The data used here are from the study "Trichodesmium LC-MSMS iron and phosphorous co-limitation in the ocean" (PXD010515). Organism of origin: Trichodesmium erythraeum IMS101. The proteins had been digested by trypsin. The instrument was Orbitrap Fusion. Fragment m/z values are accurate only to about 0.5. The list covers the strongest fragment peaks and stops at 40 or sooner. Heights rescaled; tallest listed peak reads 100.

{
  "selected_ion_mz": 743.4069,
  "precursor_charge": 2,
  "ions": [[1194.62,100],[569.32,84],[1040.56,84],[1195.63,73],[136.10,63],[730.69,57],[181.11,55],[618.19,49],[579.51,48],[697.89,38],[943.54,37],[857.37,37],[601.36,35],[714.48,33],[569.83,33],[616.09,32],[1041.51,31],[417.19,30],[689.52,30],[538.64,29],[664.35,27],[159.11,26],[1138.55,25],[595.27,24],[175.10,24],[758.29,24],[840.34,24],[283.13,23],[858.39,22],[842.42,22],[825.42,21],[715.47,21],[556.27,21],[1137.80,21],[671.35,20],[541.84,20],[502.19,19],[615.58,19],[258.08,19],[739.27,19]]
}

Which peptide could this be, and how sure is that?
YQGPPTQIAILER
Probability correct: 0.99

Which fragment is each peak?
175.10 [y1]; 417.19 [y3]; 569.32 [y10++]; 601.36 [y5]; 714.48 [y6]; 825.42 [y7-NH3]; 842.42 [y7]; 943.54 [y8]; 1040.56 [y9]; 1041.51 [y9 isotope]; 1137.80 [y10]; 1194.62 [y11]; 1195.63 [y11 isotope]

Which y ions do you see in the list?
y1, y3, y5, y6, y7, y8, y9, y10 and y11.

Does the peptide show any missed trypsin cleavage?
No, none.

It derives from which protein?
Small ribosomal subunit protein bS6 (rpsF, Q10XV0), residues 67 to 79.